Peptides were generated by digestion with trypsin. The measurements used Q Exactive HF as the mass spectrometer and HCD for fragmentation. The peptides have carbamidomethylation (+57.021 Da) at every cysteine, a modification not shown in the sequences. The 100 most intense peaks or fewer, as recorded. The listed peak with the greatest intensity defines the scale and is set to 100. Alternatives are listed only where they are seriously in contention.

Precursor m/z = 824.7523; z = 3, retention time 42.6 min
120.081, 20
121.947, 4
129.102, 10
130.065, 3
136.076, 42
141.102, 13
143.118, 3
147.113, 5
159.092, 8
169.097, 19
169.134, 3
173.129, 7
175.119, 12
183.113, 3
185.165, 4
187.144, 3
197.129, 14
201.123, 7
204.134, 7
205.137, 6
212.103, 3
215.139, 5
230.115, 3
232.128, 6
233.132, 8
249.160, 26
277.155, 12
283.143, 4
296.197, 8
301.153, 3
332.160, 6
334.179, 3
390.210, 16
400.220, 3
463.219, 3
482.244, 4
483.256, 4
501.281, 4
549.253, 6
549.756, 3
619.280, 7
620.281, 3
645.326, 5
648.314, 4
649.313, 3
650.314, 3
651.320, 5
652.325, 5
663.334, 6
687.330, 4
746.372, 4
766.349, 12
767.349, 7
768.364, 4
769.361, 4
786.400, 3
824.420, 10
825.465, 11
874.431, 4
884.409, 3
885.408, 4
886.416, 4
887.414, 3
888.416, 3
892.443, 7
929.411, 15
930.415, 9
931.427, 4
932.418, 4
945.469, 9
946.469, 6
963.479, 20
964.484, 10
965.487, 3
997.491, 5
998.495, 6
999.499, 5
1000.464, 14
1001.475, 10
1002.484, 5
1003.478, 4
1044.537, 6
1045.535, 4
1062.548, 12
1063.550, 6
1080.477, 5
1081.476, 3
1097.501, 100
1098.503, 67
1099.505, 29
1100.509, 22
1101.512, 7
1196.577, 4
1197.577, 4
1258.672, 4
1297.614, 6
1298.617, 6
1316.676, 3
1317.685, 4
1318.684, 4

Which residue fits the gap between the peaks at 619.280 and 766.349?
Gap: 147.069 | Match: phenylalanine (F) | Residue mass: 147.068

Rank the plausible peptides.
  YLGETVTQAVITVPAYFNDSQR (firm, 99%)

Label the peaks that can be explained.
m/z 175.119: y1+
m/z 390.210: y3+
m/z 619.280: y5+
m/z 766.349: y6+
m/z 929.411: y7+
m/z 1097.501: y9+
m/z 549.253: y9++
m/z 1196.577: y10+
m/z 1297.614: y11+
m/z 277.155: b2+
m/z 334.179: b3+
m/z 463.219: b4+
m/z 663.334: b6+
m/z 892.443: b8+
m/z 963.479: b9+
m/z 1062.548: b10+
m/z 1080.477: y9-NH3+
m/z 645.326: b6-H2O+
m/z 746.372: b7-H2O+
m/z 874.431: b8-H2O+
m/z 945.469: b9-H2O+
m/z 1044.537: b10-H2O+
m/z 1258.672: b12-H2O+
m/z 249.160: a2+
m/z 141.102: int. PA-CO
m/z 169.097: int. PA
m/z 169.134: int. VP-CO
m/z 173.129: int. TV-CO
m/z 183.113: int. TV-H2O
m/z 187.144: int. IT-CO
m/z 197.129: int. VP
m/z 201.123: int. TV
m/z 212.103: int. TQ-H2O
m/z 215.139: int. IT
m/z 230.115: int. TQ
m/z 301.153: int. TQA
m/z 332.160: int. PAY
m/z 400.220: int. VTQA
m/z 120.081: immonium F
m/z 136.076: immonium Y
m/z 549.756: y9++ M+1
m/z 620.281: y5+ M+1
m/z 767.349: y6+ M+1
m/z 930.415: y7+ M+1
m/z 931.427: y7+ M+2
m/z 946.469: b9-H2O+ M+1
m/z 964.484: b9+ M+1
m/z 965.487: b9+ M+2
m/z 1045.535: b10-H2O+ M+1
m/z 1063.550: b10+ M+1
m/z 1081.476: y9-NH3+ M+1
m/z 1098.503: y9+ M+1
m/z 1099.505: y9+ M+2
m/z 1100.509: y9+ M+3
m/z 1197.577: y10+ M+1
m/z 1298.617: y11+ M+1

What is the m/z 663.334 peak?
The ion b6+ gives the peak at m/z 663.334; it corresponds to the first 6 residues (YLGETV), charge 1+.